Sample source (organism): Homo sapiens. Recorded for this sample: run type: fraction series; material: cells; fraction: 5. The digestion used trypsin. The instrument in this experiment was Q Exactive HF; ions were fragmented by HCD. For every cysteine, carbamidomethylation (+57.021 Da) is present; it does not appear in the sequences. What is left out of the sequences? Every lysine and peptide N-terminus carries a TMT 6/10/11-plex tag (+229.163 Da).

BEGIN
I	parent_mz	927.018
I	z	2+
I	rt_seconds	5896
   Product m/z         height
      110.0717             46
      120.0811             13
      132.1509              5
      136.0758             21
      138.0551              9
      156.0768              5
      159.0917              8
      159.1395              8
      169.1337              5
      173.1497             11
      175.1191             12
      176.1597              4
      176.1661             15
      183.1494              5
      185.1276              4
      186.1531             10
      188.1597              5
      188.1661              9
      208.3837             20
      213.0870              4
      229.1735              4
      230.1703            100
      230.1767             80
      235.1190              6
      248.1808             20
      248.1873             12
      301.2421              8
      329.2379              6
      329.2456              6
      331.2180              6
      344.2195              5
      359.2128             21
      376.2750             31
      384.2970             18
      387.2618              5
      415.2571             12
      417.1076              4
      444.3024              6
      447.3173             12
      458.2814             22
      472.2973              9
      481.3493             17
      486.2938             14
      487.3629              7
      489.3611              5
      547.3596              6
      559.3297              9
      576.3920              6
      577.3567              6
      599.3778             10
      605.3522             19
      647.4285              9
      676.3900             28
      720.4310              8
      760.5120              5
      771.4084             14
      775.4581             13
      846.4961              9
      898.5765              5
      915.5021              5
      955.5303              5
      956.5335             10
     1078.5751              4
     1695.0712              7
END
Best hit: VEFAVAATDCIAK
Match confidence: 99%
Modified residues: only the fixed ones
Elemental formula: C77[13C]8H139N17[15N]2O24S
Bonds covered: 9 of 12
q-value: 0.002
Protein: Alpha-2-HS-glycoprotein (AHSG, P12763)
Protein positions: 199-211
Measured neutral mass: 1852.021 Da
Termini: one end was not made by the enzyme
Ions assigned: 376.2750: y1 +K; 447.3173: y2 +A; 720.4310: y4 +CI; 1078.5751: y8; 329.2379: b1 +V; 458.2814: b2 +E; 605.3522: b3 +F; 676.3900: b4 +A; 775.4581: b5 +V; 846.4961: b6 +A; 301.2421: a1; 577.3567: a3; 120.0811: imm. F; 230.1703: tag ion